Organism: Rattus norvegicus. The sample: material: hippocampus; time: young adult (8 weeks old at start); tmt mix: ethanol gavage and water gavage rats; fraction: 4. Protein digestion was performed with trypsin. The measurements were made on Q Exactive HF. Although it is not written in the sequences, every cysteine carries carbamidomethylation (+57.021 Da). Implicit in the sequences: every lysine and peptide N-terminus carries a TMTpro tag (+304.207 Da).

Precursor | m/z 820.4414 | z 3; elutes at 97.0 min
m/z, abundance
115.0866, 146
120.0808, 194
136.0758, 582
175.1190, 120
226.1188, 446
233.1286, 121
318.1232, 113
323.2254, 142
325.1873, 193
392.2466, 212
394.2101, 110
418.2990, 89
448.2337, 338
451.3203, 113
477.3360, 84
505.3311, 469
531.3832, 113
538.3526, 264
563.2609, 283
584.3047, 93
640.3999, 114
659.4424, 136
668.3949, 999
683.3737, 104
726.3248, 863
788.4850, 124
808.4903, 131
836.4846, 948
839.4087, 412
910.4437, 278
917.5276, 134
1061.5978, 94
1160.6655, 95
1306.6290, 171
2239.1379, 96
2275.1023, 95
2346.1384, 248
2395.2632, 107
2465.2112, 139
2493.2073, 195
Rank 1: LLQEENCDIFQNLSK, probability 90%
Elemental formula: C95[13C]14H177N23[15N]4O34S | Precursor error: +0.0 ppm | Share of listed intensity explained: 14% | Cleavages seen: 8 of 14 | Protein: 3',5'-cyclic-AMP phosphodiesterase 4A (Pde4a, P54748) | Neutral mass: 2458.302 Da
Fragment ions:
mz,ion
538.3526,y2
120.0808,immonium F
1306.6290,b8
659.4424,b3
917.5276,b5
788.4850,b4
531.3832,b2
451.3203,y1
418.2990,b1